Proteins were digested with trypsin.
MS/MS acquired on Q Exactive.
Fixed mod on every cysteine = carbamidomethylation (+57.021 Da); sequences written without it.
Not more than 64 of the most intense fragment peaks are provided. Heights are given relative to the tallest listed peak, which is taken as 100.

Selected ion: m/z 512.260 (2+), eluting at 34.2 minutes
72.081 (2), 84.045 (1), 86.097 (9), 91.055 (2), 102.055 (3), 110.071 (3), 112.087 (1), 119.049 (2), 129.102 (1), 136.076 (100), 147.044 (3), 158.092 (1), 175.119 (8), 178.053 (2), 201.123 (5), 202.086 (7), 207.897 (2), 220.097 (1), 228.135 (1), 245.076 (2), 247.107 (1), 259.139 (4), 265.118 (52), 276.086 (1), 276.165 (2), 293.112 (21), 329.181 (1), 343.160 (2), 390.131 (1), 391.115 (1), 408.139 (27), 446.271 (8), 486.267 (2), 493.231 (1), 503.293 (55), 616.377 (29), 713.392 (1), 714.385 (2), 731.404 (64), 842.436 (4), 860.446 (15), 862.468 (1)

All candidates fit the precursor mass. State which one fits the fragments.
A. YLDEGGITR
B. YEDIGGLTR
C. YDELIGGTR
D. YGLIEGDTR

The answer is B, YEDIGGLTR.

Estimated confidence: 0.99
Fragment ions:
imm E-H2O: 84.05
imm L/I: 86.10
imm E: 102.06
imm R-NH3: 112.09
imm Y: 136.08
y1-NH3+: 158.09
y1+: 175.12
int. IGG: 228.14
int. ED: 245.08
y2-NH3+: 259.14
a2+: 265.12
y2+: 276.17
b2+: 293.11
int. GGLT: 329.18
int. DIGG: 343.16
b3-H2O+: 390.13
b3+: 408.14
y4+: 446.27
y5-NH3+: 486.27
y5+: 503.29
y6+: 616.38
y7-H2O+: 713.39
y7+: 731.40
y8-H2O+: 842.44
y8+: 860.45